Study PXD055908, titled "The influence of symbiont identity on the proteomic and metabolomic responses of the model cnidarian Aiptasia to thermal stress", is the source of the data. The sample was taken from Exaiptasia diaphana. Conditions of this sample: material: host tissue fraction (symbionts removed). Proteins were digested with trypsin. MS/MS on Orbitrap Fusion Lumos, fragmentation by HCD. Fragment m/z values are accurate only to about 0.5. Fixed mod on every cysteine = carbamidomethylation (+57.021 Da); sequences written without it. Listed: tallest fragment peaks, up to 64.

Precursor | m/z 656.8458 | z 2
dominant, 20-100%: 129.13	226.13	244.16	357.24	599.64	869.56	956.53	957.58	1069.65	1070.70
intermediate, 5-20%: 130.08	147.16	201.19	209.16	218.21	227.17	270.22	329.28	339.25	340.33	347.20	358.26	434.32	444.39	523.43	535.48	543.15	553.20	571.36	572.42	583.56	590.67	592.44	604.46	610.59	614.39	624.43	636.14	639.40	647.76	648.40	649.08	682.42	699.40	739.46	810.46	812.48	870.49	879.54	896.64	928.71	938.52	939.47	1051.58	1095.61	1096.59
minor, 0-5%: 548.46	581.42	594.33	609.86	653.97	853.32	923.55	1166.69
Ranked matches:
#1 DKISGLQHSEAK (almost certain)
Formula: C55H93N17O20
Explained intensity: 76%
Source protein: Rootletin-like coiled-coil domain-containing protein (A0A913X998)
Protein positions: 1675-1686
Taxon: Exaiptasia diaphana
Assigned peaks:
y(1) +K	147.16
y(2) +A	218.21
y(3) +E	347.20
y(4) +S	434.32
y(5) +H	571.36
y(6) +Q	699.40
y(7) +L	812.48
y(8) +G	869.56
y(9) +S	956.53
y(10) +I	1069.65
y(10)(2+)	535.48
y(11)(2+) +K	599.64
b(2) +DK	244.16
b(3) +I	357.24
b(4) +S	444.39
b(6) +GL	614.39
b(8) +QH	879.54
b(10) +SE	1095.61
b(11) +A	1166.69
y(1)-H2O	129.13
y(2)-NH3	201.19
y(6)-NH3	682.42
y(10)-H2O	1051.58
b(2)-H2O	226.13
b(3)-H2O	339.25
a(3) or y(3)-H2O	329.28
y(9)-H2O or a(9)	938.52
parent-H2O(2+)	647.76
b(3) iso1	358.26
y(5) iso1	572.42
y(8) iso1	870.49
y(9) iso1	957.58
y(10) iso1	1070.70
b(10) iso1	1096.59